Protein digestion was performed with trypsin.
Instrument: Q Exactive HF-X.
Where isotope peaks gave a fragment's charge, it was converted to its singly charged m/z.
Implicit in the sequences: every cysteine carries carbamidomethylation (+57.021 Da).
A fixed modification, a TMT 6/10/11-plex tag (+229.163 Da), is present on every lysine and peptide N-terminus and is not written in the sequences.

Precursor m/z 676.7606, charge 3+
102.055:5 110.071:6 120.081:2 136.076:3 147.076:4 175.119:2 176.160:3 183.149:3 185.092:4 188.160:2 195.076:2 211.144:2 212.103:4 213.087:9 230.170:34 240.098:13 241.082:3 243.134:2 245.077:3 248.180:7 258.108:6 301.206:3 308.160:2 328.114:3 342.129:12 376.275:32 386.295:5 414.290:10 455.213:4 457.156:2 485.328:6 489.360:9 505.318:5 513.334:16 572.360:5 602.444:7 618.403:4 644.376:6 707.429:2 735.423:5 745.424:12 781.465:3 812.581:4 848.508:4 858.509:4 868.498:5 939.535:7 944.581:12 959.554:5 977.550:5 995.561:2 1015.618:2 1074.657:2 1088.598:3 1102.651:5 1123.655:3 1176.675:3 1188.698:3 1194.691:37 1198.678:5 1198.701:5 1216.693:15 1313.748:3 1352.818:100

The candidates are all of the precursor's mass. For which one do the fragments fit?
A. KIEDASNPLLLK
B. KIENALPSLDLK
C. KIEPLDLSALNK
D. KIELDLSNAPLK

The answer is A. Per candidate, the matched b and y ions number 9 for A, 2 for B, 2 for C and 3 for D.

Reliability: 0.99
Fragment ions: Imm-E (102.06); tag ion (230.17); y1+ (376.28); y2+ (489.36); y3+ (602.44); y5+ (812.58); b4+ (944.58); b5+ (1015.62); a6+ (1074.66); b6+ (1102.65); a7+ (1188.70); b7-H2O+ (1198.68); b7+ (1216.69); b8+ (1313.75)